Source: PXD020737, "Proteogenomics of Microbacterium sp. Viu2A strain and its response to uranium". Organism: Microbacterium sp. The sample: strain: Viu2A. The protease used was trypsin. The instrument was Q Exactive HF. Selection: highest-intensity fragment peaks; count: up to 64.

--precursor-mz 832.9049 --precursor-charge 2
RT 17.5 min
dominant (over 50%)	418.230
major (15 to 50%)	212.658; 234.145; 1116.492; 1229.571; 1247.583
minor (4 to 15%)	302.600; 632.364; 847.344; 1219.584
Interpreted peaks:
234.145,y2
418.230,y4
632.364,y6
847.344,b8
1116.492,b11-H2O
1219.584,a12
1229.571,b12-H2O
1247.583,b12
Likeliest peptide: NANSAHHDSVTLPSSK - very likely, 90%
Modified residues: none; Chemical formula: C68H109N23O26; Calculated mass: 1663.7914 Da; Precursor error: +2.3 ppm; Matched intensity: 88%; Bond coverage: 4 of 15; Protein match: Small ribosomal subunit protein uS8 (rpsH, A0A4Y4B6G3); Protein positions: 16-31; Precursor neutral mass: 1663.795 Da; Order not shown by the fragments: N1-D8, S9-V10, T11-L12, P13-S14, S15-K16